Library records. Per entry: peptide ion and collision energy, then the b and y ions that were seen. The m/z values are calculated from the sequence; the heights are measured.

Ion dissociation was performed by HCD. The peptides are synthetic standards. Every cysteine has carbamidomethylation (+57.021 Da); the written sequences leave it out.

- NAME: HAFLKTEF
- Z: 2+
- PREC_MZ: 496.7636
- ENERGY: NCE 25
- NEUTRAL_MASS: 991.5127
| m/z | intensité [%] | attribution |
| --- | --- | --- |
| 209.103 | 100 | b2 |
| 414.224 | 92 | b7 2+ |
| 784.424 | 80 | y6 |
| 855.461 | 56 | y7 |
| 469.256 | 40 | b4 |
| 166.086 | 29 | y1 |
| 597.351 | 29 | b5 |
| 356.172 | 21 | b3 |
| 637.356 | 21 | y5 |
| 524.271 | 16 | y4 |
| 827.441 | 16 | b7 |
| 698.398 | 14 | b6 |
| 295.129 | 9 | y2 |
| 349.703 | 7 | b6 2+ |
| 396.177 | 7 | y3 |
| 392.716 | 1 | y6 2+ |

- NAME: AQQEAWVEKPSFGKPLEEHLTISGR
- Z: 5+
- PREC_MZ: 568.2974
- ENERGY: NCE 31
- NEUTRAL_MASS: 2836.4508
| m/z | intensité [%] | attribution |
| --- | --- | --- |
| 626.338 | 100 | y11 2+ |
| 533.304 | 91 | y5 |
| 884.473 | 71 | y16 2+ |
| 200.103 | 61 | b2 |
| 646.388 | 46 | y6 |
| 589.984 | 43 | y16 3+ |
| 708.720 | 35 | y19 3+ |
| 432.257 | 28 | y4 |
| 632.683 | 26 | y17 3+ |
| 770.746 | 22 | y20 3+ |
| 675.697 | 21 | y18 3+ |
| 319.172 | 19 | y3 |
| 417.895 | 19 | y11 3+ |
| 1251.669 | 18 | y11 |
| 794.425 | 16 | y21 3+ |
| 792.431 | 15 | y14 2+ |
| 783.447 | 14 | y7 |
| 392.227 | 13 | y7 2+ |
| 456.749 | 13 | y8 2+ |
| 577.812 | 13 | y10 2+ |
| 835.947 | 13 | y15 2+ |
| 718.896 | 12 | y13 2+ |
| 521.270 | 10 | y9 2+ |
| 1041.532 | 10 | y9 |
| 912.490 | 7 | y8 |
| 1013.042 | 7 | y18 2+ |
| 328.162 | 6 | b3 |
| 948.521 | 6 | y17 2+ |
| 232.140 | 5 | y2 |
| 690.386 | 5 | y12 2+ |
| 175.119 | 4 | y1 |
| 528.241 | 4 | b5 |
| 323.698 | 3 | y6 2+ |
| 528.623 | 3 | y14 3+ |
| 557.634 | 3 | y15 3+ |
| 714.321 | 3 | b6 |
| 1154.616 | 3 | y10 |

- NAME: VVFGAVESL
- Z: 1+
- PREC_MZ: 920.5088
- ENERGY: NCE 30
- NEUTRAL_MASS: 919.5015
| m/z | intensité [%] | attribution |
| --- | --- | --- |
| 474.271 | 100 | b5 |
| 403.234 | 19 | b4 |
| 573.340 | 19 | b6 |
| 199.144 | 17 | b2 |
| 702.382 | 9 | b7 |
| 219.134 | 8 | y2 |
| 722.372 | 8 | y7 |
| 346.213 | 7 | b3 |
| 132.102 | 5 | y1 |
| 348.177 | 5 | y3 |

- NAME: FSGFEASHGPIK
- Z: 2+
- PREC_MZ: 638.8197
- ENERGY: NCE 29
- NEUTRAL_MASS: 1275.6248
| m/z | intensité [%] | attribution |
| --- | --- | --- |
| 565.285 | 100 | y11 2+ |
| 838.442 | 89 | y8 |
| 521.769 | 87 | y10 2+ |
| 1042.532 | 83 | y10 |
| 147.113 | 73 | y1 |
| 709.399 | 66 | y7 |
| 235.108 | 55 | b2 |
| 1129.564 | 44 | y11 |
| 1130.526 | 43 | b11 |
| 414.271 | 40 | y4 |
| 292.129 | 30 | b3 |
| 985.510 | 28 | y9 |
| 493.259 | 25 | y9 2+ |
| 551.330 | 13 | y5 |

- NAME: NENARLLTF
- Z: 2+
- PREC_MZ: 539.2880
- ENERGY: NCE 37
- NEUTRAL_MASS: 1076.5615
| m/z | intensité [%] | attribution |
| --- | --- | --- |
| 834.483 | 100 | y7 |
| 166.086 | 76 | y1 |
| 267.134 | 53 | y2 |
| 585.274 | 40 | b5 |
| 698.358 | 36 | b6 |
| 811.442 | 34 | b7 |
| 720.440 | 33 | y6 |
| 244.093 | 24 | b2 |
| 649.403 | 13 | y5 |
| 963.526 | 13 | y8 |
| 912.490 | 8 | b8 |
| 293.141 | 6 | b5 2+ |
| 358.136 | 5 | b3 |
| 349.683 | 3 | b6 2+ |
| 429.173 | 3 | b4 |